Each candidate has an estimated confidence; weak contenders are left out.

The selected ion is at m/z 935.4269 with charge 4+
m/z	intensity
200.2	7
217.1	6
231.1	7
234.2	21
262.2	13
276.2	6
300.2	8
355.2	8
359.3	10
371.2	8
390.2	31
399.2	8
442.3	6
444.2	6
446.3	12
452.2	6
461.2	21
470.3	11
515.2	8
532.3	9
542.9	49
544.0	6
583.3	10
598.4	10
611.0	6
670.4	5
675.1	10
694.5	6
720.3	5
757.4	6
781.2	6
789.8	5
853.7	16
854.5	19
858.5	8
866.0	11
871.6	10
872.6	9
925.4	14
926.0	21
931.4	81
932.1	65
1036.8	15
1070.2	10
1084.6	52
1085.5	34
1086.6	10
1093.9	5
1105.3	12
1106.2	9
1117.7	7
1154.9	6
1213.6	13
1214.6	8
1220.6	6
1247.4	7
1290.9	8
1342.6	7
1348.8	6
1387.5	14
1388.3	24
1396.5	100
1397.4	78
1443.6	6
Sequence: NFQAATESVPNSGNIHNGSLEQTEEPETSSHSPSR
Posterior probability: 0.99
Formula: C153H236N48O62
Monoisotopic mass: 3737.6790 Da
Error: -0.1 ppm
Intensity explained: 47%
Protein: Protein FAM193A (FAM193A, P78312)
Protein positions: 954-988
Species: Homo sapiens
Order not shown by the fragments: N1-Q3, T6-V9, P10-N11, G13-I15, N17-Q22, P26-E27, P33-R35
Fragment ions: 234.2 [a(2)]; 262.2 [y(2) or b(2)]; 359.3 [y(3)]; 390.2 [b(3)]; 444.2 [b(4)-NH3]; 446.3 [y(4)]; 461.2 [b(4)]; 515.2 [b(5)-NH3]; 532.3 [b(5)]; 542.9 [y(10)^2+]; 583.3 [y(5)]; 670.4 [y(6)]; 757.4 [y(7)]; 858.5 [y(8)]; 1036.8 [y(19)^2+]; 1070.2 [y(30)^3+]; 1084.6 [y(10)]; 1085.5 [y(10) 13C]; 1093.9 [y(31)^3+]; 1105.3 [y(20)^2+]; 1213.6 [y(11)]; 1214.6 [y(11) 13C]; 1247.4 [y(23)^2+]; 1290.9 [y(24)^2+]; 1342.6 [y(12)]; 1396.5 [y(26)^2+]; 1443.6 [y(13)]

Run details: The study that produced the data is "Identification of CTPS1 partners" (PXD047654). The biological material was derived from Homo sapiens. The study asks which proteins associate with the CTP synthetase CTPS1. GFP-tagged CTPS1 or GFP alone was stably expressed in CTPS1-knockout HEK293T cells and pulled down with anti-GFP beads for interactor identification by LC-MS/MS, with four independent samples per bait. Conditions of this sample: strain: HEK293T; material: cells; extract: GFP-Trap immunoprecipitate, on-bead tryptic digest. The protein sample was treated with trypsin for digestion. Fragmentation was carried out by HCD, with Orbitrap Fusion as the instrument. Fragment tolerance: 0.5 m/z.